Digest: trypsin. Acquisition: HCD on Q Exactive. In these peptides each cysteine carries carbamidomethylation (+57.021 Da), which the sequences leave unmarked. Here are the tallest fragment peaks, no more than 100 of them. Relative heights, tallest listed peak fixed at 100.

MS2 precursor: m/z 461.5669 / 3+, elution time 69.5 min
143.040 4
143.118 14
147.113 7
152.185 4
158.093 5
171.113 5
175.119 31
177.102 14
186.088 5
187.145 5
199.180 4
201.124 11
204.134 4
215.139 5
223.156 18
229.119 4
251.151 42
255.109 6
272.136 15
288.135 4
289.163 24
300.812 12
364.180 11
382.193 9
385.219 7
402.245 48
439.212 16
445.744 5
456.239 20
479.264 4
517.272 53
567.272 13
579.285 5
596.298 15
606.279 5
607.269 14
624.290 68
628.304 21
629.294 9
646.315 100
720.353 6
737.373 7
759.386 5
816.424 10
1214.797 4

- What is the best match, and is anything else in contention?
  HLMGQGLEDLNR
Reliability: very high
Not ruled out: n/a

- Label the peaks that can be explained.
  175.12 is y1; 289.16 is y2; 402.25 is y3; 517.27 is y4; 646.32 is y5; 759.39 is y6; 816.42 is y7; 251.15 is b2; 382.19 is b3; 439.21 is b4; 567.27 is b5; 624.29 is b6; 737.37 is b7; 158.09 is y1-NH3; 272.14 is y2-NH3; 385.22 is y3-NH3; 628.30 is y5-H2O; 629.29 is y5-NH3; 364.18 is b3-H2O; 606.28 is b6-H2O; 607.27 is b6-NH3; 720.35 is b7-NH3; 223.16 is a2; 596.30 is a6; 143.12 is GL-CO internal; 171.11 is GL internal; 186.09 is GQ internal; 201.12 is DL-CO internal; 229.12 is DL internal

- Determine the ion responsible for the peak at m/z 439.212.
  m/z 439.212 = b4; the first 4 residues (HLMG), charge 1+.

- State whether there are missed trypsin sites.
  No site was missed.

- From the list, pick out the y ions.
  y1, y2, y3, y4, y5, y6 and y7.

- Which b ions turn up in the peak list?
  b2, b3, b4, b5, b6 and b7.